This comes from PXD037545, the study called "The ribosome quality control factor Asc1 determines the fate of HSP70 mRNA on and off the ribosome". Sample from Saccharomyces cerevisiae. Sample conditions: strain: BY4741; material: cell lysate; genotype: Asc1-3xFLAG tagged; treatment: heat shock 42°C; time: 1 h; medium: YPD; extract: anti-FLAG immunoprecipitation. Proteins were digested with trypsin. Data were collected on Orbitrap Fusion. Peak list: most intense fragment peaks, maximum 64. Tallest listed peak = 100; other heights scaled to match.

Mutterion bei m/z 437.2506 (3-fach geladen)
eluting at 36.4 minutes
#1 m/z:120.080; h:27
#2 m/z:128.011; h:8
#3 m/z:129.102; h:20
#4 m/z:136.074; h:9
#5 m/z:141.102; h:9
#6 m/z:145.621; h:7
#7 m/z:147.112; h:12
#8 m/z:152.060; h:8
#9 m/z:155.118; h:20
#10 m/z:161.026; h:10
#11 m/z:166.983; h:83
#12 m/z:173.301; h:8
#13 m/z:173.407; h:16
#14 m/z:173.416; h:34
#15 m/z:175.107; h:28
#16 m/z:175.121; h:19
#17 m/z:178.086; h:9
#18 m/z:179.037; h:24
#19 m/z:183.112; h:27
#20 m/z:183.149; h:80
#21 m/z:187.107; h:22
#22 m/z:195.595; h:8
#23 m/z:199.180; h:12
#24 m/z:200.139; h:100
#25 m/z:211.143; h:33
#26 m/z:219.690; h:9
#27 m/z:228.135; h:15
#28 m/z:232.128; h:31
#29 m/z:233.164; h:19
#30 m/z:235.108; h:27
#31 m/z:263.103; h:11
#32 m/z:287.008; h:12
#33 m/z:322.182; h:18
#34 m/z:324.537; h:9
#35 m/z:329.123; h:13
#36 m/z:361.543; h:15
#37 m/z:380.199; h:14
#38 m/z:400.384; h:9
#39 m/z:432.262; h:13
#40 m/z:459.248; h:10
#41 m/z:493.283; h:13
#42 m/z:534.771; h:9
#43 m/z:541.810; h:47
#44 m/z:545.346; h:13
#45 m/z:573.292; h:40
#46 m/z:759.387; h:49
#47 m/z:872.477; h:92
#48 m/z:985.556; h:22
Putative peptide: NLPILK[Carboxymethyl]NHFR, likely
Assignments:
mz,ion
175.121,y1+
322.182,y2+
459.248,y3+
573.292,y4+
759.387,y5+
380.199,y5++
872.477,y6+
985.556,y7+
493.283,y7++
541.810,y8++
361.543,y8+++
228.135,b2+
200.139,a2+
183.149,internal-LP-CO
211.143,internal-LP
120.080,imm F